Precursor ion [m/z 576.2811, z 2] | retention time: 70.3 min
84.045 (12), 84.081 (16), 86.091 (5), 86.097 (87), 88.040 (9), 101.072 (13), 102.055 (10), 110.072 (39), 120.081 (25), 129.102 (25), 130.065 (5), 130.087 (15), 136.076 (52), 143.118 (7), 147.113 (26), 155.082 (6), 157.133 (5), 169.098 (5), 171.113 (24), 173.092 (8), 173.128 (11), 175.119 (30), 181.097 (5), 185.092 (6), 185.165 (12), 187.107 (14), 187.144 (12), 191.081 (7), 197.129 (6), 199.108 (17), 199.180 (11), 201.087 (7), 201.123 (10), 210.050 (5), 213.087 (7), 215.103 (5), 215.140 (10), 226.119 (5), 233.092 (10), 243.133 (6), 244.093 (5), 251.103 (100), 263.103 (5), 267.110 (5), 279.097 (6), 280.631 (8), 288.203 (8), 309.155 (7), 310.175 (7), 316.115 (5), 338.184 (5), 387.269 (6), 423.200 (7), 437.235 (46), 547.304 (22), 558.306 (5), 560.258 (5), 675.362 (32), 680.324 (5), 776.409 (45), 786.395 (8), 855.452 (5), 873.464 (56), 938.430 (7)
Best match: DYPTQC(+57.02)VLR (prob. 0.99)
Formula: C49H78N14O16S
Cleavages seen: 7 of 8
Taxon: Caenorhabditis elegans
Neutral mass: 1150.548 Da
Residues the ladder does not order: D1-Y2
What each peak is: 84.05 is imm Q-NH3 | 86.10 is imm L/I | 88.04 is a1+ | 101.07 is imm Q | 136.08 is imm Y | 171.11 is int. PT-CO | 175.12 is y1+ | 181.10 is int. PT-H2O | 199.11 is int. PT | 251.10 is a2+ | 279.10 is b2+ | 288.20 is y2+ | 338.18 is y5++ | 387.27 is y3+ | 437.24 is y7++ | 547.30 is y4+ | 675.36 is y5+ | 776.41 is y6+ | 855.45 is y7-H2O+ | 873.46 is y7+

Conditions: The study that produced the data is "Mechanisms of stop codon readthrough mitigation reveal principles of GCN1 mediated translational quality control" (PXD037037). Organisms in this study: Caenorhabditis elegans and Homo sapiens. The peptides result from digestion with trypsin. Setup: Q Exactive HF, HCD.